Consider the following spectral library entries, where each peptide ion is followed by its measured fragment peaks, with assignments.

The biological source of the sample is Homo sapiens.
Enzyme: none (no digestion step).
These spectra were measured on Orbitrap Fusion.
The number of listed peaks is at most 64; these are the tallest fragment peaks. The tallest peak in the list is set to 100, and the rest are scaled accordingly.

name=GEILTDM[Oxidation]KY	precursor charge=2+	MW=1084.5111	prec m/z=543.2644
101.360 7
102.510 5
110.071 7
111.474 6
120.081 7
122.263 7
122.945 7
129.102 62
136.076 40 immonium Y
141.066 17
146.538 15
146.545 31
146.561 39
146.568 21
146.574 9
151.457 8
159.077 62 a2
166.053 10
166.170 9
167.286 9
172.193 8
173.092 9
173.443 70
178.061 8
182.045 11
187.072 100 b2
197.011 9
199.181 19
212.139 12
213.087 16
215.139 12
232.446 10
276.137 24
282.144 11 b3-H2O
300.156 65 b3
301.529 11
310.176 22 y2
316.016 14
316.043 14
316.088 13
334.009 13
337.907 13
364.117 15 internal TDM[Oxidation]
393.215 14 y3-CH4SO
420.804 16
457.213 36 y3
498.323 15
541.299 27
572.240 23 y4
609.289 23 y5-CH4SO
673.291 90 y5
722.376 73 y6-CH4SO
786.371 90 y6
859.150 21
877.858 29
877.961 25
938.579 19
Est. probability: 0.99